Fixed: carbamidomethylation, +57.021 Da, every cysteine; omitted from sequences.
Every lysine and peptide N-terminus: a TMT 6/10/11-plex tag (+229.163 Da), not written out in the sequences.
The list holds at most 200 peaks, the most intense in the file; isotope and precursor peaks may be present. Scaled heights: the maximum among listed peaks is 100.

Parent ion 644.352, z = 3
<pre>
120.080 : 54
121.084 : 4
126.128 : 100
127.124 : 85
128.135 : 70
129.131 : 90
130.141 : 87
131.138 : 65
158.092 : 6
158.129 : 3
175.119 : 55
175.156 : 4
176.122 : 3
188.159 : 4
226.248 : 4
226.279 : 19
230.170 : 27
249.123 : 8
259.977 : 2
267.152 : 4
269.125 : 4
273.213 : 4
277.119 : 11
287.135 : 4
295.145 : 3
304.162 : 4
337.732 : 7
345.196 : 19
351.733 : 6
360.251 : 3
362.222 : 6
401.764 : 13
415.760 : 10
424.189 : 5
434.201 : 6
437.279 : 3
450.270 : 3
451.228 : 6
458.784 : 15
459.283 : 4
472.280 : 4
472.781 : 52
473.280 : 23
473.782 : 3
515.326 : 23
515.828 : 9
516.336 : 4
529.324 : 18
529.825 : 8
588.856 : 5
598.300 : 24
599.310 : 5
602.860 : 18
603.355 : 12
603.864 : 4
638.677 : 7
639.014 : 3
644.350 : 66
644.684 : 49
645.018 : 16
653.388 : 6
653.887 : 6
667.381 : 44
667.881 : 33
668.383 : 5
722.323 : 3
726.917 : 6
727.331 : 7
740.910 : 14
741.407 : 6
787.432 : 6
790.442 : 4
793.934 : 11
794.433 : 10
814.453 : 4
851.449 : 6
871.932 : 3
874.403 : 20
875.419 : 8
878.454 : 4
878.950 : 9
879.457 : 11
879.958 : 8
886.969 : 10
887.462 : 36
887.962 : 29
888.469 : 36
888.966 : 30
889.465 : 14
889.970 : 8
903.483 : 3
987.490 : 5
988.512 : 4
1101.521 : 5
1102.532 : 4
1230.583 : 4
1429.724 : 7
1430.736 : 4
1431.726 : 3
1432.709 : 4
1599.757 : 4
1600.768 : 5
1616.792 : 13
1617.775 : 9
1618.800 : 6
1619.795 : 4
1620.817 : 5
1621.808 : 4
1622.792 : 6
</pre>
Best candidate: DKQNIFEFFER
Estimated confidence: 0.99
Elemental formula: C84[13C]8H137N19[15N]2O24
Cleavages seen: 10 of 10
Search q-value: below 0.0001
Protein's organism: Homo sapiens
Order taken from the database: none
Fragment matches: 120.08: imm F | 121.08: imm F isotope | 126.13: tag reporter | 127.12: tag reporter | 128.14: tag reporter | 129.13: tag reporter | 130.14: tag reporter | 131.14: tag reporter | 158.09: y1-NH3 | 175.12: y1 | 176.12: y1 isotope | 230.17: cleaved tag | 249.12: int. FE-CO | 267.15: int. FF-CO | 277.12: int. FE | 287.14: y2-NH3 | 295.15: int. FF | 304.16: y2 | 345.20: b1 | 351.73: b2²⁺ | 415.76: b3²⁺ | 424.19: int. FEF | 434.20: y3-NH3 | 451.23: y3 | 472.78: b4²⁺ | 473.28: b4²⁺ isotope | 473.78: b4²⁺ 2nd isotope | 529.32: b5²⁺ | 529.83: b5²⁺ isotope | 598.30: y4 | 602.86: b6²⁺ | 638.68: precursor-NH3³⁺ | 639.01: precursor-NH3³⁺ isotope | 644.35: precursor³⁺ | 644.68: precursor³⁺ isotope | 645.02: precursor³⁺ 2nd isotope | 667.38: b7²⁺ | 667.88: b7²⁺ isotope | 668.38: b7²⁺ 2nd isotope | 727.33: y5 | 740.91: b8²⁺ | 741.41: b8²⁺ isotope | 793.93: y10²⁺ | 794.43: y10²⁺ isotope | 814.45: b9²⁺ | 874.40: y6 | 987.49: y7 | 1101.52: y8 | 1102.53: y8 isotope

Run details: The sample was taken from Homo sapiens. Conditions of this sample: strain: SaOS-2; material: osteosarcoma cells; tmt mix: MST4 overexpression and empty vector control, three replicates each. Digestion: trypsin. These are HCD spectra acquired on Orbitrap Fusion.